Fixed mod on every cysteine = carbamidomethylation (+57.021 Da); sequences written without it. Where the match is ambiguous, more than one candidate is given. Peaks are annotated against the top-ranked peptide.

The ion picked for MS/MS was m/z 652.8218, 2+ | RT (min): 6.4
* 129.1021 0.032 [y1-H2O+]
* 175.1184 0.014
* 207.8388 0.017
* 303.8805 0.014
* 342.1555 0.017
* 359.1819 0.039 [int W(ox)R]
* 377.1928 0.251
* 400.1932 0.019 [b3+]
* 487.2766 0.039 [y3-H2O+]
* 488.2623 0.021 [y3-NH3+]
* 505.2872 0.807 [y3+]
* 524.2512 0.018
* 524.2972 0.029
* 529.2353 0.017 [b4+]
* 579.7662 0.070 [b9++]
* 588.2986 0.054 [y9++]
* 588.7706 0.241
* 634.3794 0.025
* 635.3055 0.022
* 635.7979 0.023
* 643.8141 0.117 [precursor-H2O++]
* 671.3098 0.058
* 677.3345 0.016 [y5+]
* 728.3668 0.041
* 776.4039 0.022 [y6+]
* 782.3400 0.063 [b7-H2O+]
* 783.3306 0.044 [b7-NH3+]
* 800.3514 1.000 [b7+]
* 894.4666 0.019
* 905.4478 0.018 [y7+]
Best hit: ENREVGDW(ox)RK
Match probability: 0.75
Close rivals: another sequence or form 0.25
Observed mass: 1303.629 Da

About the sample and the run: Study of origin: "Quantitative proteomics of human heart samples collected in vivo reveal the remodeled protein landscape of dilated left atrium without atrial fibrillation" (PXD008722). The sample is from Homo sapiens. Enzyme used for proteolysis: trypsin. Spectra were acquired by HCD fragmentation; the instrument was Q Exactive.